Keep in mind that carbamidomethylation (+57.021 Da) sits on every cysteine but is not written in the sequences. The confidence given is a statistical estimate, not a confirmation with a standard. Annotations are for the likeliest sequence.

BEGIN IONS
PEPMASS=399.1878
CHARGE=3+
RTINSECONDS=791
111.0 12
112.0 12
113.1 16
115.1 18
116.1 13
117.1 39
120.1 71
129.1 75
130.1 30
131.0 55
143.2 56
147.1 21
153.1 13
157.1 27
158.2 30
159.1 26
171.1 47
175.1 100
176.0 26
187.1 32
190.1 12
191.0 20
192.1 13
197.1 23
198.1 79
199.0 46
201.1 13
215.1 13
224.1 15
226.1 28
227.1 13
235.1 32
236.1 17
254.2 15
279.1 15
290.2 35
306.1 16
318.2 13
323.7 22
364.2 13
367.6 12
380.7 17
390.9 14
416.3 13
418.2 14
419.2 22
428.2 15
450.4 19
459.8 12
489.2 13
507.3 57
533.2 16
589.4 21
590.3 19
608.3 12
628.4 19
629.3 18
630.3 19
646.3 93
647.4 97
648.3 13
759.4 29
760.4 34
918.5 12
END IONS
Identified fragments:
- 175.1: y1
- 646.3: y6
- 120.1: a1
- 290.2: y2
- 759.4: y7
- 157.1: y1-18
- 323.7: y6(2+) or b7-18(2+)
- 589.4: y5
- 279.1: b2
- 418.2: y3
Possible identities:
1) M(ox)MSALGGNKDR, tentative, 55%
2) MM(ox)SALGGNKDR, tentative, 45%
The peaks do not settle the modification site.
Source protein: Uncharacterized protein (AB1Y20_008974, A0AB34K2I1); Protein positions: 152-162

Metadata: Sample: Prymnesium parvum. Recorded for this sample: strain: 12B1; material: lyophilized cell pellet; extract: tryptic peptides (urea/SDS lysate). Digest: trypsin. Instrument and fragmentation method: Orbitrap Fusion, HCD. The fragment scans are low resolution (about ±0.5 m/z).